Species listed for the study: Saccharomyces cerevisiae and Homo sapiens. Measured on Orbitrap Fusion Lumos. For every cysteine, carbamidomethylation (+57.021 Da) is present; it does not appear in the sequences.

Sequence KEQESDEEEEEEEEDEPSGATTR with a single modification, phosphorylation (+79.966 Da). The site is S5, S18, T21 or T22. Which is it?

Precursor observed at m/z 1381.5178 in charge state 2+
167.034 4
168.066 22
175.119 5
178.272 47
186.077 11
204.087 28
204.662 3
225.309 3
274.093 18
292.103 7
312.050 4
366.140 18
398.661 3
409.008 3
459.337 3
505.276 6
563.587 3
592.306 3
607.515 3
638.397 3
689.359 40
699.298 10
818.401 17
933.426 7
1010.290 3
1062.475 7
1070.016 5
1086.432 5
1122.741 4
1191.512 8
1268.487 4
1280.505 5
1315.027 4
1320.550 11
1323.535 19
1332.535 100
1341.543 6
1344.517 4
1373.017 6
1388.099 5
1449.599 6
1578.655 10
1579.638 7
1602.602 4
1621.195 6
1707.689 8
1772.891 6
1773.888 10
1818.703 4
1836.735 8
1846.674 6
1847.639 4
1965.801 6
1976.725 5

The position is S5, as in KEQES[Phospho]DEEEEEEEEDEPSGATTR. It is S5, and not S18, that fits y7 at 689.359, y8 at 818.401 and y12 at 1320.550. When tested against y7 at 689.359, y8 at 818.401 and y12 at 1320.550, the placement at S5 holds and the placement at T21 does not. Putting the modification on S5 matches y7 at 689.359, y8 at 818.401 and y12 at 1320.550; putting it on T22 does not.

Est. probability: 0.99
What each peak is:
y1	175.119
y5	505.276
y6	592.306
y7	689.359
b6-H3PO4	699.298
y8	818.401
y9	933.426
y10	1062.475
b9-H3PO4	1086.432
y11	1191.512
y22-H3PO4++	1268.487
y12	1320.550
prec-H3PO4++	1332.535
b11-H3PO4	1344.517
prec-NH3++	1373.017
y13	1449.599
y14	1578.655
y14 M+1	1579.638
b13-H3PO4	1602.602
y15	1707.689
y16-H2O	1818.703
y16	1836.735
b15-H3PO4	1846.674
y17	1965.801